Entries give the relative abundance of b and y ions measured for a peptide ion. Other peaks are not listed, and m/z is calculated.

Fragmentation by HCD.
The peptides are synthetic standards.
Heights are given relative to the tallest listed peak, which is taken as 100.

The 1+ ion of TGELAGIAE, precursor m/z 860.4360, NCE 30
148.060(15.0) y_1
159.076(23.8) b_2
219.098(42.5) y_2
288.119(92.5) b_3
401.203(55.0) b_4
460.240(16.2) y_5
472.240(41.3) b_5
529.262(100.0) b_6
642.346(48.8) b_7
713.383(8.8) b_8

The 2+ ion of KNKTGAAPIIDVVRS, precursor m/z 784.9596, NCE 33
243.145(39.0) b_2
262.151(4.0) y_2
361.219(5.0) y_3
371.240(22.0) b_3
460.288(41.0) y_4
472.288(3.0) b_4
529.309(2.0) b_5
555.319(4.0) b_11²⁺
575.315(11.0) y_5
600.346(9.0) b_6
663.891(24.0) y_13²⁺
671.383(27.0) b_7
688.399(7.0) y_6
720.912(12.0) y_14²⁺
732.438(4.0) b_14²⁺
801.483(5.0) y_7
881.520(5.0) b_9
898.536(100.0) y_8
969.573(45.0) y_9
994.604(2.0) b_10
1040.610(20.0) y_10
1097.631(91.0) y_11
1109.631(7.0) b_11
1198.679(94.0) y_12
1208.700(3.0) b_12
1326.774(21.0) y_13
1440.817(9.0) y_14

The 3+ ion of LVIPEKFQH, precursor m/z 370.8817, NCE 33
156.077(100.0) y_1
213.160(13.0) b_2
284.135(5.0) y_2
393.201(42.0) y_6²⁺
431.204(13.0) y_3
559.299(17.0) y_4
688.341(15.0) y_5
785.394(25.0) y_6

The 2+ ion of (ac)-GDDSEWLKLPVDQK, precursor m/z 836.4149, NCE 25
147.113(15.0) y_1
215.066(3.0) b_2
275.171(68.0) y_2
330.093(13.0) b_3
390.198(23.0) y_3
417.125(14.0) b_4
489.267(3.0) y_4
546.168(43.0) b_5
563.835(15.0) y_9²⁺
586.320(100.0) y_5
628.356(6.0) y_10²⁺
671.872(37.0) y_11²⁺
699.404(45.0) y_6
729.385(25.0) y_12²⁺
732.247(45.0) b_6
786.899(6.0) y_13²⁺
827.499(36.0) y_7
845.331(25.0) b_7
940.583(30.0) y_8
973.426(2.0) b_8
1086.510(52.0) b_9
1126.662(18.0) y_9
1183.563(3.0) b_10
1255.704(5.0) y_10
1282.631(10.0) b_11
1397.658(39.0) b_12
1525.717(2.0) b_13

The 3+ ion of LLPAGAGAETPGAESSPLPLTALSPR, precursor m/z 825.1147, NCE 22
175.119(1.0) y_1
227.175(12.0) b_2
272.172(12.0) y_2
324.228(2.0) b_3
359.204(19.0) y_3
395.265(7.0) b_4
427.758(57.0) y_8²⁺
452.287(3.0) b_5
472.288(7.0) y_4
484.300(1.0) y_9²⁺
523.324(16.0) b_6
532.827(68.0) y_10²⁺
543.325(9.0) y_5
576.343(18.0) y_11²⁺
580.345(3.0) b_7
619.859(6.0) y_12²⁺
644.373(9.0) y_6
651.382(8.0) b_8
684.380(3.0) y_13²⁺
719.899(1.0) y_14²⁺
757.457(3.0) y_7
780.425(16.0) b_9
796.936(31.0) y_16²⁺
847.460(7.0) y_17²⁺
854.509(91.0) y_8
881.473(39.0) b_10
911.981(1.0) y_18²⁺
967.594(7.0) y_9
976.010(6.0) y_20²⁺
978.525(1.0) b_11
1011.529(2.0) y_21²⁺
1035.547(4.0) b_12
1040.039(4.0) y_22²⁺
1064.646(100.0) y_10
1106.584(9.0) b_13
1124.084(8.0) y_24²⁺
1151.678(11.0) y_11
1235.627(8.0) b_14
1238.710(8.0) y_12
1322.659(6.0) b_15
1367.753(1.0) y_13
1409.691(20.0) b_16
1619.828(9.0) b_18

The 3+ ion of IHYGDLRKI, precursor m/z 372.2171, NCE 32
132.102(14.8) y_1
208.653(7.4) y_3²⁺
251.150(75.9) b_2
260.197(11.1) y_2
265.195(81.5) y_4²⁺
351.219(11.1) y_6²⁺
414.214(7.4) b_3
416.298(92.6) y_3
432.751(22.2) y_7²⁺
471.235(1.9) b_4
492.275(3.7) b_8²⁺
501.280(29.6) y_8²⁺
529.382(100.0) y_4
586.262(9.3) b_5
644.409(18.5) y_5
701.430(81.5) y_6
864.494(46.3) y_7

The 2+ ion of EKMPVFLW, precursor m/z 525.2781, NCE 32
205.097(100.0) y_1
258.145(8.0) b_2
318.181(28.0) y_2
389.185(16.0) b_3
585.307(10.0) b_5
661.371(3.0) y_5
732.375(26.0) b_6
845.459(15.0) b_7

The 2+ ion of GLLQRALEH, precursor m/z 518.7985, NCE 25
156.077(100.0) y_1
171.113(5.0) b_2
284.197(4.0) b_3
285.119(20.0) y_2
377.204(4.0) y_6²⁺
398.203(4.0) y_3
433.746(29.0) y_7²⁺
441.264(2.0) b_8²⁺
469.241(5.0) y_4
490.288(6.0) y_8²⁺
568.357(5.0) b_5
625.342(7.0) y_5
639.394(5.0) b_6
752.478(27.0) b_7
753.400(9.0) y_6
866.484(10.0) y_7
881.520(93.0) b_8

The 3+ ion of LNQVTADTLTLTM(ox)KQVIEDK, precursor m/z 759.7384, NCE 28
147.113(8.3) y_1
228.134(28.3) b_2
262.140(11.7) y_2
356.193(30.0) b_3
391.182(10.0) y_3
455.261(8.3) b_4
504.266(8.3) y_4
603.335(3.3) y_5
661.355(3.3) y_11²⁺
731.393(5.0) y_6
768.421(13.3) y_13²⁺
825.935(18.3) y_14²⁺
861.453(25.0) y_15²⁺
911.977(100.0) y_16²⁺
961.511(51.7) y_17²⁺
1006.524(3.3) y_8
1025.540(30.0) y_18²⁺
1082.562(6.7) y_19²⁺
1107.571(10.0) y_9
1220.656(5.0) y_10
1321.703(6.7) y_11

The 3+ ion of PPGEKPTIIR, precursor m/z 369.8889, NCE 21
175.119(2.0) y_1
288.203(3.0) y_2
300.197(10.0) y_5²⁺
303.666(2.0) b_6²⁺
381.177(2.0) b_4
401.287(4.0) y_3
457.277(8.0) y_8²⁺
502.335(6.0) y_4
505.803(100.0) y_9²⁺
509.272(8.0) b_5
599.388(14.0) y_5
727.482(1.0) y_6
913.547(1.0) y_8

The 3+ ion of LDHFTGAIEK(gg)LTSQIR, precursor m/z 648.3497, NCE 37
175.119(18.0) y_1
229.118(3.0) b_2
288.203(5.0) y_2
366.177(26.0) b_3
416.262(5.0) y_3
480.285(3.0) y_7²⁺
503.294(33.0) y_4
513.246(11.0) b_4
604.341(100.0) y_5
614.293(8.0) b_5
671.315(11.0) b_6
717.425(75.0) y_6
742.352(41.0) b_7
855.436(15.0) b_8
915.479(3.0) y_15²⁺
959.563(14.0) y_7
984.479(12.0) b_9
1088.606(12.0) y_8

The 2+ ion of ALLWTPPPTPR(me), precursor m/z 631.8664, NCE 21
185.128(4.0) b_2
286.187(2.0) y_2
298.213(13.0) b_3
339.700(14.0) y_6²⁺
390.224(3.0) y_7²⁺
483.264(7.0) y_8²⁺
484.292(16.0) b_4
539.806(4.0) y_9²⁺
581.341(4.0) y_5
585.340(37.0) b_5
678.393(100.0) y_6
682.392(2.0) b_6
779.445(34.0) b_7
965.520(11.0) y_8